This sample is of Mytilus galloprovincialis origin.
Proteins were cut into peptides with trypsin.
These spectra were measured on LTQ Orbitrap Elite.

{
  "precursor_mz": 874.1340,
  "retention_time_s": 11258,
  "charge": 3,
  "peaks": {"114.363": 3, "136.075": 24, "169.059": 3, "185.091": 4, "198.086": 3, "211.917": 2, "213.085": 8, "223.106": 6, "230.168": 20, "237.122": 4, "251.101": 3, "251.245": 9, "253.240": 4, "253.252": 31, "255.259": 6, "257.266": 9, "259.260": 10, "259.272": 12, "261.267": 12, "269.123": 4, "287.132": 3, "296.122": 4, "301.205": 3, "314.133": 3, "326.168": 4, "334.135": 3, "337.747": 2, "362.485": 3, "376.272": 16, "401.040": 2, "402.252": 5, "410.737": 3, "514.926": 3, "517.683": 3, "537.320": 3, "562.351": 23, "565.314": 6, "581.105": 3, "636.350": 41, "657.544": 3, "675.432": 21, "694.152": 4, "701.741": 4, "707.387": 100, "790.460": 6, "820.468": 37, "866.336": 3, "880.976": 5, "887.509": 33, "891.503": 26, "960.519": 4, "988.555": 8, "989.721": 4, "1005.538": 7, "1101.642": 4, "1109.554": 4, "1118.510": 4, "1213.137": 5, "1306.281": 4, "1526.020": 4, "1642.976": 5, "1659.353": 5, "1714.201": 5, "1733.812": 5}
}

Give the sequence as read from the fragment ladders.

Charge 3+ and m/z 874.1340 put the neutral mass of the precursor at 2619.380 Da.

y series (read from the C-terminus; start 19.018, water plus a proton):
y1 376.272: +357.254 = K(+229.16)
y2 562.351: +186.079 = W
y3 675.432: +113.081 = L/I
y4 790.460: +115.028 = D
y5 887.509: +97.049 = P
y6 988.555: +101.046 = T
y7 1101.642: +113.087 = L/I
From the last y ion to the whole peptide (MH+): 1518.75 = an unread stretch

The b ions, taken from the N-terminus, build up from a proton (1.007):
b1 301.205: +300.198 = A with the terminal +229.16
b2 402.252: +101.047 = T
b3 565.314: +163.062 = Y
b4 636.350: +71.036 = A
b5 707.387: +71.037 = A
b6 820.468: +113.081 = L/I
b7 891.503: +71.035 = A

The complement of y 1101.642 lies 628.25 from b 891.503: an unread stretch

Together the steps give (tmt)-ATYAALA{628.25}LTPDLWK(tmt), with each open stretch written as its mass. Leu and Ile weigh the same, so both are written L.

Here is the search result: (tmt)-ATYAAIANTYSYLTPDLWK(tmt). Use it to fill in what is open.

628.25: NTYSY, 628.249 by calculation
Calculated mass 2619.399 Da; observed 2619.380 Da.

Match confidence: secure
Assignments: 136.075 [imm. Y], 185.091 [int. PD-CO], 213.085 [int. PD], 223.106 [int. YS-CO], 230.168 [whole tag], 251.101 [int. YS], 269.123 [int. ANT-H2O], 287.132 [int. ANT], 296.122 [int. TPD-H2O], 301.205 [b1], 314.133 [int. TPD], 326.168 [int. PDL], 376.272 [y1], 402.252 [b2], 537.320 [a3], 562.351 [y2], 565.314 [b3], 636.350 [b4], 675.432 [y3], 707.387 [b5], 790.460 [y4], 820.468 [b6], 887.509 [y5], 891.503 [b7], 988.555 [y6], 1101.642 [y7]